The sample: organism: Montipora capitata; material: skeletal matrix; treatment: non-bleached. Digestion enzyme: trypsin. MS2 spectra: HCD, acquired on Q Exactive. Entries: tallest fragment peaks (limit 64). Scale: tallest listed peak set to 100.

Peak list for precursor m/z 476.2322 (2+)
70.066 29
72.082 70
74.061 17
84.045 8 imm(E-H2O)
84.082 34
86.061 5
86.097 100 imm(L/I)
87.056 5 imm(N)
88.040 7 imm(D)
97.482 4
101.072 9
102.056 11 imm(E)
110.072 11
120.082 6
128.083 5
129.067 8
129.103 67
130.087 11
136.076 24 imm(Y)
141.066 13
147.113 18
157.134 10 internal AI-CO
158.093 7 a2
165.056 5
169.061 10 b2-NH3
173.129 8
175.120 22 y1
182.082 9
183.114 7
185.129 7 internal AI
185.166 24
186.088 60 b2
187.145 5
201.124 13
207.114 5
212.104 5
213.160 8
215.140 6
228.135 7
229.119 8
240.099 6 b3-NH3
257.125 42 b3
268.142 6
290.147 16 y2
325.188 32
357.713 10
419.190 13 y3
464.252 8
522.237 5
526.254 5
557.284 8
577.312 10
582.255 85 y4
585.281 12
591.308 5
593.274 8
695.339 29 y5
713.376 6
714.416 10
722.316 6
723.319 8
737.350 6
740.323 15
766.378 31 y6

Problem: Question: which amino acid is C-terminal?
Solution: Arginine, R.

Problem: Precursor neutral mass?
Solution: Neutral mass = 2 × (m/z − 1.00728) = 950.450 Da.

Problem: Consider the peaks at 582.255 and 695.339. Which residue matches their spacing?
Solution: The peaks are 113.084 apart, matching leucine or isoleucine (L/I) with residue mass 113.084.

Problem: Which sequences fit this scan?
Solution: ANAIYEDR (high, 99%)

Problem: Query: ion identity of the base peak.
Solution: The annotation at m/z 86.097 is imm(L/I), which stands for the immonium ion of leucine or isoleucine.

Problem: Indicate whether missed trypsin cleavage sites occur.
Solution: None were missed.

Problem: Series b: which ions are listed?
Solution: b2 and b3.